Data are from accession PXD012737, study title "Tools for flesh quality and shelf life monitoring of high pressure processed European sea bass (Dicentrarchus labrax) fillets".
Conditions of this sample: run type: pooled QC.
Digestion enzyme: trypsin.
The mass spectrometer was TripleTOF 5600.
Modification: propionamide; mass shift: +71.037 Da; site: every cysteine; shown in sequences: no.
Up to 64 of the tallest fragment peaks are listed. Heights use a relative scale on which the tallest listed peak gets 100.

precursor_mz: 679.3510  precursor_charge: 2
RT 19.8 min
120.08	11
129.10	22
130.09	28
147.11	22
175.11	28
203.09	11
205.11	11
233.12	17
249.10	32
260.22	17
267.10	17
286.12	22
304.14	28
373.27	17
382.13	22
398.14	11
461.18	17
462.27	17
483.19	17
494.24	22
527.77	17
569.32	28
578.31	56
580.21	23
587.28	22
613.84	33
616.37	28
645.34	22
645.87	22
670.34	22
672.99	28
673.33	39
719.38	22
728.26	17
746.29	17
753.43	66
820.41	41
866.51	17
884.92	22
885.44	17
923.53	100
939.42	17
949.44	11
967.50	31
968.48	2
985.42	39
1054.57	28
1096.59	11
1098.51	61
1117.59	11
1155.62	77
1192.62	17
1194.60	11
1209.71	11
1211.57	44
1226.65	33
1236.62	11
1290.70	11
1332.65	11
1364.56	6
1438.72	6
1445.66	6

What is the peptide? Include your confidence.
MATMGIHNEILK 99%

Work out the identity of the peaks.
923.53 = y8; 1155.62 = y10; 753.43 = y6; 1098.51 = b10; 578.31 = y10^2+; 1211.57 = b11; 985.42 = b9; 613.84 = y11^2+; 1226.65 = y11; 616.37 = y5; 304.14 = b3; 569.32 = y10-18^2+; 1054.57 = y9; 129.10 = y1-18; 147.11 = y1; 286.12 = b3-18; 670.34 = p-18^2+; 462.27 = y8^2+; 866.51 = y7

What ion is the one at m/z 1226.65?
What appears at m/z 1226.65 is y11, namely the last 11 residues (ATMGIHNEILK), charge 1+.

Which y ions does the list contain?
y1, y5, y6, y7, y8, y9, y10 and y11.

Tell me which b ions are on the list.
b3, b9, b10 and b11.

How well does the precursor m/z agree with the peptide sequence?
Expected m/z 679.3520; deviation -1.4 ppm.